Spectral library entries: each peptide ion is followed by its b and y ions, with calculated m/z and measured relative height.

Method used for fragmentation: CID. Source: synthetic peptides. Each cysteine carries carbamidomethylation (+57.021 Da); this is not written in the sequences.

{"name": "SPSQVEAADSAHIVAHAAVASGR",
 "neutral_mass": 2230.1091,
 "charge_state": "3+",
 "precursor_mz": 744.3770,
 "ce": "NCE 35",
 "MZ": [866.940,916.474,802.419,766.900,1024.019,732.360,673.868,731.381,938.517,499.251,768.411,839.448,631.352,1051.601,628.294,590.765,630.352,980.503,560.315,647.307,972.427,400.183,699.331,594.833,885.395,800.889,836.408,871.926,469.762,489.278,696.841,770.368,921.461,1043.464,390.210,526.304,420.228,956.979,1029.006,245.143,272.124,280.661,319.172,384.709,1000.495,1180.523,1188.660,1293.607,1072.546,1259.697],
 "rel": [100,65,44,27,27,24,23,20,17,15,14,14,13,13,12,11,11,11,10,10,9,8,8,7,7,6,6,6,5,5,5,5,5,5,4,4,3,3,3,2,2,2,2,2,2,2,2,2,1,1],
 "label": ["y18^2+","y19^2+","y17^2+","y16^2+","y21^2+","b15^2+","y14^2+","y15^2+","y10","b5","y8","y9","y7","y11","b6","b12^2+","y13^2+","y20^2+","y6","b13^2+","b10","b4","b7","y12^2+","b9","b16^2+","b17^2+","b18^2+","y10^2+","y5","b14^2+","b8","b19^2+","b11","y4","y11^2+","y9^2+","b20^2+","b22^2+","y5^2+","b3","y6^2+","y3","y8^2+","b21^2+","b12","y12","b13","y22^2+","y13"]}

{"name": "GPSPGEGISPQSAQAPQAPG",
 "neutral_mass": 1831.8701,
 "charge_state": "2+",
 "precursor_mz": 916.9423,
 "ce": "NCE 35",
 "MZ": [1138.549,1364.644,1051.517,695.336,1293.607,469.241,782.368,1660.792,540.278,1165.548,668.336,879.421,1308.654,1589.755,1007.479,826.405,525.230,582.252,739.373,1094.511,1591.771,396.188],
 "rel": [100,97,78,73,68,60,58,58,42,33,22,20,15,13,12,10,8,7,7,7,5,2],
 "label": ["y12","b15","y11","b8","b14","y5","b9","b18","y6","b13","y7","b10","y14","b17","b11","y9","b6","b7","y8","b12","y17","b5"]}

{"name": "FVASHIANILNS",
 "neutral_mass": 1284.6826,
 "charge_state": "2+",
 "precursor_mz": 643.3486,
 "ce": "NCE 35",
 "MZ": [1066.604,590.827,953.520,726.393,840.436,333.177,560.304,533.806,569.814,220.093,477.264,542.272,1039.553,520.280,631.341,446.261,484.762,441.246,655.356,968.516,247.144,744.425,318.181,405.213,881.484,1180.647],
 "rel": [100,99,93,31,29,25,24,22,18,17,16,16,14,13,11,10,10,8,8,5,4,4,2,2,1,1],
 "label": ["b10","b11^2+","b9","b7","b8","y3","y5","b10^2+","y11^2+","y2","b9^2+","b5","y10","y10^2+","y6","y4","y9^2+","y8^2+","b6","y9","b2","y7","b3","b4","y8","b11"]}